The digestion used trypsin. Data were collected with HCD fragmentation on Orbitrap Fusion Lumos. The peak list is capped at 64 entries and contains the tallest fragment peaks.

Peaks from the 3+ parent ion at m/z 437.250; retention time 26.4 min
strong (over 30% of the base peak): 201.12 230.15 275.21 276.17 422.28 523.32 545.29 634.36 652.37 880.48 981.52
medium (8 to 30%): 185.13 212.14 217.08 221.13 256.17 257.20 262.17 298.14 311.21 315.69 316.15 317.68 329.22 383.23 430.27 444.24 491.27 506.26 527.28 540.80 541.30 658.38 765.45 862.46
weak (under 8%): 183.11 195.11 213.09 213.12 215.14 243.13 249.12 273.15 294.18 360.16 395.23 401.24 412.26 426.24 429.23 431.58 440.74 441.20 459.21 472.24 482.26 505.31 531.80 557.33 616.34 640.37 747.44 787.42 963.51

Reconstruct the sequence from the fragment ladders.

The precursor at m/z 437.250 with charge 3+ has a neutral mass of 1308.728 Da.

y series, read from the C-terminus, beginning at water plus a proton (19.018):
y2 275.21: +256.19 = a gap consistent with K + K
y3 422.28: +147.07 = F
y4 523.32: +101.04 = T
y5 652.37: +129.05 = E
y6 765.45: +113.08 = L/I
y7 880.48: +115.03 = D
y8 981.52: +101.04 = T
Final y -> MH+: 328.22 = unidentified residues

b series from the N-terminal end, starting value H+ (1.007):
b2 230.15: +229.14 = tentatively K + T, order unknown
b3 329.22: +99.07 = V
b4 430.27: +101.05 = T
b5 545.29: +115.02 = D
b6 658.38: +113.09 = L/I
b7 787.42: +129.04 = E

Putting the steps together: [229.14]VTDLETF[256.19]. This is not a full sequence. Mass does not tell L from I, so L stands for either.

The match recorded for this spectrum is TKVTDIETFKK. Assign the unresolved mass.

The gap of 229.14 is TK, calculated 229.143.
The gap of 256.19 is KK, calculated 256.190.
Its calculated mass is 1308.729 Da, and the precursor gives 1308.728.

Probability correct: 99%
Peak assignments:
- int. VT-H2O, 183.11
- int. VT, 201.12
- b2-H2O, 212.14
- b2-NH3, 213.12
- int. IE-CO, 215.14
- int. TD, 217.08
- int. TF-CO, 221.13
- b2, 230.15
- int. IE, 243.13
- int. TF, 249.12
- y2-H2O, 257.20
- y4++, 262.17
- b5++, 273.15
- y2, 275.21
- int. FK, 276.17
- int. VTD-H2O, 298.14
- b3-H2O, 311.21
- int. VTD, 316.15
- y5-H2O++, 317.68
- b3, 329.22
- y6++, 383.23
- b4-H2O, 412.26
- y3, 422.28
- int. VTDI, 429.23
- b4, 430.27
- y7++, 440.74
- int. KVTD, 444.24
- int. TDIE, 459.21
- y8-H2O++, 482.26
- y8++, 491.27
- y4-H2O, 505.31
- int. ETFK, 506.26
- y4, 523.32
- b5-H2O, 527.28
- y9-H2O++, 531.80
- y9++, 540.80
- y9++ 13C, 541.30
- b5, 545.29
- y5-H2O, 634.36
- b6-H2O, 640.37
- y5, 652.37
- b6, 658.38
- y6-H2O, 747.44
- y6, 765.45
- b7, 787.42
- y7-H2O, 862.46
- y7, 880.48
- y8-H2O, 963.51
- y8, 981.52